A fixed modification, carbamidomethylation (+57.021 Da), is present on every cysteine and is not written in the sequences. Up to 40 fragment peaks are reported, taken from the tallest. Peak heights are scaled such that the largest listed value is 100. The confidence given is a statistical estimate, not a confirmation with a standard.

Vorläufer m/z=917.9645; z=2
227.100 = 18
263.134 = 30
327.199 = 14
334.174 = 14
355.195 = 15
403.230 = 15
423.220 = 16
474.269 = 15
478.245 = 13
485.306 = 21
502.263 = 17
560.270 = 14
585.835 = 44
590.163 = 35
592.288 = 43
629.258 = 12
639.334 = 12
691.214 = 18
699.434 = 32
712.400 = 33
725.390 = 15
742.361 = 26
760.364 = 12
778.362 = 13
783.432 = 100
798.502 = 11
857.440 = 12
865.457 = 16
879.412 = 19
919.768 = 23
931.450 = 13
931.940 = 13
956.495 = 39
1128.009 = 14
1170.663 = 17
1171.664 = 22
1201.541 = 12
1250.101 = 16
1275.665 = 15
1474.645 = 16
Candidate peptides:
* GYLPEPVTVTWNSGTLT: good
Chemical formula: C84H127N19O27 | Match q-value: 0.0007 | Precursor neutral mass: 1833.914 Da | Cleavage: one end was not made by the enzyme
Ions assigned: 334.174: b3, 423.220: int PEPV, 478.245: y5, 560.270: b5, 592.288: y6, 760.364: y7-H2O, 778.362: y7, 857.440: b8, 879.412: y8, 956.495: b9, 1275.665: y12

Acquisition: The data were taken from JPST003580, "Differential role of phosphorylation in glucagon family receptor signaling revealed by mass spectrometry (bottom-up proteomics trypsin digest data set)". The sample material stems from Homo sapiens. Sample conditions: strain: FreeStyle 293-F; material: cells; treatment: vehicle (DMSO); time: 10 min. The sample was digested using trypsin.